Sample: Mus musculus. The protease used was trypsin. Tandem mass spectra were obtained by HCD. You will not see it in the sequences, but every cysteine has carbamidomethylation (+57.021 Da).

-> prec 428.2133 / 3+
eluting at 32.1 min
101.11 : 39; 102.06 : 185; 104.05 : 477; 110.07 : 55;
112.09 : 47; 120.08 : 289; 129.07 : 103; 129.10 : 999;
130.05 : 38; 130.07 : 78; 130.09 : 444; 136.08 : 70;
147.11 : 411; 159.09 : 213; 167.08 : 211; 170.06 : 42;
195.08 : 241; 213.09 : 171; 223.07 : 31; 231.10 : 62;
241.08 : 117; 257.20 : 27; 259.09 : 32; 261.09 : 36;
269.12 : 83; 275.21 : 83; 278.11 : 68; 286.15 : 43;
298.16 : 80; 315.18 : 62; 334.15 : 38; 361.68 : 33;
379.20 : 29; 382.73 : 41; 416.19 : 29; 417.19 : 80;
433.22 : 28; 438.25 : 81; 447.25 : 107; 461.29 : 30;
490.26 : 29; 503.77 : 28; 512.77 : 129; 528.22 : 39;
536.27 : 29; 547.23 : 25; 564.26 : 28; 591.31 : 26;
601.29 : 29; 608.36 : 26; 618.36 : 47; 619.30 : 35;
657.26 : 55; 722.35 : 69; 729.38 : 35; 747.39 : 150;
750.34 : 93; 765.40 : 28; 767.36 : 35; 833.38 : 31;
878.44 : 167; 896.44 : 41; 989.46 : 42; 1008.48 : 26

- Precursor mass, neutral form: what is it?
  Evaluating 3 × (m/z − 1.00728) gives 1281.618 Da.

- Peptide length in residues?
  9 residues long.

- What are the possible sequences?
  EEMERFWKK (prob. 0.99)

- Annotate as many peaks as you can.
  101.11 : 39 [immonium K]; 102.06 : 185 [a(1)+]; 104.05 : 477 [immonium M]; 110.07 : 55 [unknown];
112.09 : 47 [immonium R-NH3]; 120.08 : 289 [immonium F]; 129.07 : 103 [unknown]; 129.10 : 999 [y(1)-H2O+];
130.05 : 38 [unknown]; 130.07 : 78 [unknown]; 130.09 : 444 [y(1)-NH3+]; 136.08 : 70 [unknown];
147.11 : 411 [y(1)+]; 159.09 : 213 [immonium W]; 167.08 : 211 [unknown]; 170.06 : 42 [unknown];
195.08 : 241 [unknown]; 213.09 : 171 [unknown]; 223.07 : 31 [unknown]; 231.10 : 62 [a(2)+];
241.08 : 117 [b(2)-H2O+]; 257.20 : 27 [y(2)-H2O+]; 259.09 : 32 [b(2)+]; 261.09 : 36 [int(EM)];
269.12 : 83 [unknown]; 275.21 : 83 [y(2)+]; 278.11 : 68 [unknown]; 286.15 : 43 [int(ER)];
298.16 : 80 [unknown]; 315.18 : 62 [int(WK)]; 334.15 : 38 [int(FW)]; 361.68 : 33 [unknown];
379.20 : 29 [unknown]; 382.73 : 41 [y(5)++]; 416.19 : 29 [unknown]; 417.19 : 80 [int(MER)];
433.22 : 28 [int(ERF)]; 438.25 : 81 [y(6)-H2O++]; 447.25 : 107 [y(6)++]; 461.29 : 30 [y(3)+];
490.26 : 29 [int(RFW)]; 503.77 : 28 [y(7)-H2O++]; 512.77 : 129 [y(7)++]; 528.22 : 39 [unknown];
536.27 : 29 [unknown]; 547.23 : 25 [unknown]; 564.26 : 28 [int(MERF)]; 591.31 : 26 [unknown];
601.29 : 29 [unknown]; 608.36 : 26 [y(4)+]; 618.36 : 47 [int(RFWK)]; 619.30 : 35 [int(ERFW)];
657.26 : 55 [b(5)-H2O+]; 722.35 : 69 [unknown]; 729.38 : 35 [unknown]; 747.39 : 150 [unknown];
750.34 : 93 [unknown]; 765.40 : 28 [unknown]; 767.36 : 35 [unknown]; 833.38 : 31 [unknown];
878.44 : 167 [unknown]; 896.44 : 41 [unknown]; 989.46 : 42 [unknown]; 1008.48 : 26 [unknown]

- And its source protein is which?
  Succinate dehydrogenase cytochrome b560 subunit, mitochondrial (Sdhc, Q9CZB0), residues 36 to 44.

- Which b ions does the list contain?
  b2.